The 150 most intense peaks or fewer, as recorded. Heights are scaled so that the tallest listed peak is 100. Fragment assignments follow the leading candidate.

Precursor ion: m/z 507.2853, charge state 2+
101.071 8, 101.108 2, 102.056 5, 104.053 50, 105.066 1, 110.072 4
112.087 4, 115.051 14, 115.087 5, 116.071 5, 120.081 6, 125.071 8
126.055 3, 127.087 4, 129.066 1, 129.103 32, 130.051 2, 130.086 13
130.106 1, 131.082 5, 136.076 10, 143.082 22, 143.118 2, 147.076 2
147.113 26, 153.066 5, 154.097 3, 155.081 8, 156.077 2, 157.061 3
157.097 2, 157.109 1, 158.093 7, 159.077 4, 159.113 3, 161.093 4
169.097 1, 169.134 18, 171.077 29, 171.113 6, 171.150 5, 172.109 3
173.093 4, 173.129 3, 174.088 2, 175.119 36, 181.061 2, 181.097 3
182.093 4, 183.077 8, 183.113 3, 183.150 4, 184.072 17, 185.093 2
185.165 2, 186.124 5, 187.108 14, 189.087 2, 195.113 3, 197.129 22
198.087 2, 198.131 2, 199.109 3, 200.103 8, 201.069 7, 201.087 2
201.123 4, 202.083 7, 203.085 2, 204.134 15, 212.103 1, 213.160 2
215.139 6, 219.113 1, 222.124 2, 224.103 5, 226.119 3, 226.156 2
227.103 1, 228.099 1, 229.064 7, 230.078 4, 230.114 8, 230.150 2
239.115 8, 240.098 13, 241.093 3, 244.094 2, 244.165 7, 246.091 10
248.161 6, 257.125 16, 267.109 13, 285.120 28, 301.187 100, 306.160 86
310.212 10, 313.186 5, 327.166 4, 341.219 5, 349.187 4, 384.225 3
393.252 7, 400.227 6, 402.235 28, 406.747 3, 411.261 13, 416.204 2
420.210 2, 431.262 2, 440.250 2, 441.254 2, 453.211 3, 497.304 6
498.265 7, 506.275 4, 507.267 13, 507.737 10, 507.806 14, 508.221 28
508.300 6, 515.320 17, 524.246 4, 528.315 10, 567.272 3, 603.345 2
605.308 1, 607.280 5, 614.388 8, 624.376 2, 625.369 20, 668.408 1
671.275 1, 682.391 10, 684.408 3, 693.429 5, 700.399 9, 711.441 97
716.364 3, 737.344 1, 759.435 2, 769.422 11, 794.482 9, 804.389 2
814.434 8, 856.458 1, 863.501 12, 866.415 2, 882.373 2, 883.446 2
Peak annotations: {"101.108": "Imm-K", "115.051": "b2+", "129.103": "y1-H2O+", "130.086": "y1-NH3+", "130.106": "y1-H2O+ isotope", "147.113": "y1+", "174.088": "a3+", "184.072": "b3-H2O+", "186.124": "y2-H2O+", "187.108": "y2-NH3+", "202.083": "b3+", "203.085": "b3+ isotope", "204.134": "y2+", "285.120": "b4-H2O+", "301.187": "y3+", "310.212": "internal PVL", "384.225": "y4-H2O+", "402.235": "y4+", "406.747": "y8++", "411.261": "internal TPVL", "441.254": "y9-H2O++", "497.304": "y5-H2O+", "515.320": "y5+", "614.388": "y6+", "693.429": "y7-H2O+", "711.441": "y7+", "794.482": "y8-H2O+"}
Interpretation: GGSTPVLTPGK
Estimated probability: 99%
Also possible: none close
Formula: C44H76N12O15
Calculated monoisotopic mass: 1012.5553 Da
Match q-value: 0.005
Termini: one end was not made by the enzyme
Order taken from the database: none

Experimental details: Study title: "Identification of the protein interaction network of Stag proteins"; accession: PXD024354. Species of origin: Homo sapiens. Sample details: strain: HCT116 RAD21-mAID-mClover OsTIR1; material: chromatin-bound protein immunoprecipitate. Proteins were subjected to digestion with trypsin. Data acquired on Q Exactive. Fragments with a clear isotope pattern were recalculated as singly charged ions.